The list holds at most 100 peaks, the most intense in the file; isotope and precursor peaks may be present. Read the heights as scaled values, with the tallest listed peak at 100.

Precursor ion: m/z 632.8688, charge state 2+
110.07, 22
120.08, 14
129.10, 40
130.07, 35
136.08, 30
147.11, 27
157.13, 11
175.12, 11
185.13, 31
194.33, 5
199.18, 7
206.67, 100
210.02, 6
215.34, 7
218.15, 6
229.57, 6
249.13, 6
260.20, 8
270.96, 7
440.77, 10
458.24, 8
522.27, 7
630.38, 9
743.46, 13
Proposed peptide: LAAEHLIQELK (0.99)
PTMs: none
Formula: C57H97N15O17
Error: +3.4 ppm
Bonds covered: 6 of 10
Peak labels: 110.07 imm H; 129.10 y1-H2O; 147.11 y1; 157.13 a2; 185.13 b2; 260.20 y2; 440.77 y7²⁺; 522.27 b5; 630.38 y5; 743.46 y6

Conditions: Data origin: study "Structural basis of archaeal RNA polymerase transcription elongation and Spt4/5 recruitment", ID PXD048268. Sampled organism(s): Pyrococcus furiosus. His-tag pulldown on MagneHis beads from lysed cells, acetone precipitation, SDS-PAGE with 23 gel slices, in-gel trypsin digestion, C18 nanoLC, Q Exactive HF DDA Top30; Mascot-merged results per lane. Recorded for this sample: material: His-tag affinity eluate from cell lysate; genotype: His-tagged rpoD (RNA polymerase subunit D); treatment: pulldown bait: His-tagged RNA polymerase; time: 12 hours growth; medium: half-strength SME with yeast extract, peptone, pyruvate; setting: 95 °C, anaerobic. Protein digestion was performed with trypsin. The instrument was Q Exactive HF.